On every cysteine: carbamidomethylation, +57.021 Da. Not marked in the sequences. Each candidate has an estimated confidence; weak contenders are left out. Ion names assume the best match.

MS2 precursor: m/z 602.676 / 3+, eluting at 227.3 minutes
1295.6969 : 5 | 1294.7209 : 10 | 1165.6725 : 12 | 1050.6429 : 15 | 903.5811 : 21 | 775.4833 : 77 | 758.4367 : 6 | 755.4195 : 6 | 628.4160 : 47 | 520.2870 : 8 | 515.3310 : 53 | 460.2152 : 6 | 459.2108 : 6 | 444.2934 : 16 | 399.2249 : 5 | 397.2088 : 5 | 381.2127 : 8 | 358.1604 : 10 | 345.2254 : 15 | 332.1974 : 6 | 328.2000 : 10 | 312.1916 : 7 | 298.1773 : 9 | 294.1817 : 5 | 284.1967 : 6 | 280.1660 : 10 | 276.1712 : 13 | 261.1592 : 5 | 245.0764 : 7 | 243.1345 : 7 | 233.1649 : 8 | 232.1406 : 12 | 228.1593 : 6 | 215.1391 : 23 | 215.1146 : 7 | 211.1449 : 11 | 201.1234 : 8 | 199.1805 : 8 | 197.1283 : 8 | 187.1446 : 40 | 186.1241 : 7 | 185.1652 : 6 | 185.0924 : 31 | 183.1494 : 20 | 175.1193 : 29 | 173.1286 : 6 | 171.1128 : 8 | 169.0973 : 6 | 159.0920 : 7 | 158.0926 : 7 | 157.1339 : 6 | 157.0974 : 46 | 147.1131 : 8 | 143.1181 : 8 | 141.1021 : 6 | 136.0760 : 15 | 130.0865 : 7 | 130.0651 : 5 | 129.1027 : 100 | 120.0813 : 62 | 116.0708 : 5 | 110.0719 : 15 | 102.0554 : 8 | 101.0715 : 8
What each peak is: y1 +R 175.12, y2 +G 232.14, y3 +L 345.23, y4 +V 444.29, y5 +A 515.33, y6 +L 628.42, y7 +F 775.48, y8 +K 903.58, y9 +F 1050.64, y10 +D 1165.67, y11 +E 1294.72, b2 +SP 185.09, b3 +L 298.18, b4 +T 399.22, y1-NH3 158.09, y2-NH3 215.11, y3-NH3 328.20, b3-H2O 280.17, b4-H2O 381.21, a2 157.10, internal-AV-CO 143.12, internal-AV 171.11, internal-PL-CO 183.15, internal-LT-CO 187.14, internal-LT-H2O 197.13, internal-PL 211.14, internal-LT 215.14, internal-FL-CO 233.16, internal-LE 243.13, internal-ED 245.08, internal-FL 261.16, internal-FK 276.17, internal-LAV 284.20, internal-PLT-H2O 294.18, internal-PLT 312.19, internal-FLA 332.20, internal-LED 358.16, internal-TLED 459.21, imm E 102.06, imm F 120.08
Assignment: SPLTLEDFKFLAVLGR [high, 99%]
Modified residues: none
Chemical formula: C85H136N20O23
Calculated monoisotopic mass: 1805.0087 Da
Intensity explained: 73%
Bond coverage: 14 of 15
Source protein: Serine/threonine-protein kinase N1 (PKN1, Q16512)
Residues the ladder does not order: S1-P2

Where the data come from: Origin (species): Homo sapiens. The sample: material: peripheral blood mononuclear cells; treatment: inflammatory stimulation; extract: cytoplasmic protein fraction; method: Q Exactive, shotgun LC-MS/MS. Protease: trypsin. The fragments were produced by HCD.